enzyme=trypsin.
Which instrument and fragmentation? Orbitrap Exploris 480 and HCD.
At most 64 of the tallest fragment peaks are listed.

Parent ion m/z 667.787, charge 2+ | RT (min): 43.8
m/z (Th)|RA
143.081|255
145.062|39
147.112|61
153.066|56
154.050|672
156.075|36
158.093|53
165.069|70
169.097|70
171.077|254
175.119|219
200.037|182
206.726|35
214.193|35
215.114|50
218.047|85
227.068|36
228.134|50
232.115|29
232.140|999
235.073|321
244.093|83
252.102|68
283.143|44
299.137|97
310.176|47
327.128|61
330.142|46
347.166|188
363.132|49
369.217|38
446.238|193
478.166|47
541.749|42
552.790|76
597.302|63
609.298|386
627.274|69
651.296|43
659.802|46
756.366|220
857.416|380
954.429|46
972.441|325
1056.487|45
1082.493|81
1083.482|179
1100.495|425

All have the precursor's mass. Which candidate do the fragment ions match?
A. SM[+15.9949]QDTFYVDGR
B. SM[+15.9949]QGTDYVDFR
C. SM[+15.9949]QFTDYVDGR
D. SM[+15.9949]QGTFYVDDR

A, which is SM[+15.9949]QDTFYVDGR. Compare the matched b and y ions: 11 for A, 5 for B, 9 for C and 5 for D.

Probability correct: 99%
Fragment matches: 158.09 = y1-NH3, 171.08 = b2-CH4SO, 175.12 = y1, 215.11 = y2-NH3, 232.14 = y2, 235.07 = b2, 244.09 = internal QD, 330.14 = y3-NH3, 347.17 = y3, 363.13 = b3, 446.24 = y4, 541.75 = y9-H2O++, 609.30 = y5, 756.37 = y6, 857.42 = y7, 954.43 = y8-H2O, 972.44 = y8, 1082.49 = y9-H2O, 1083.48 = y9-NH3, 1100.50 = y9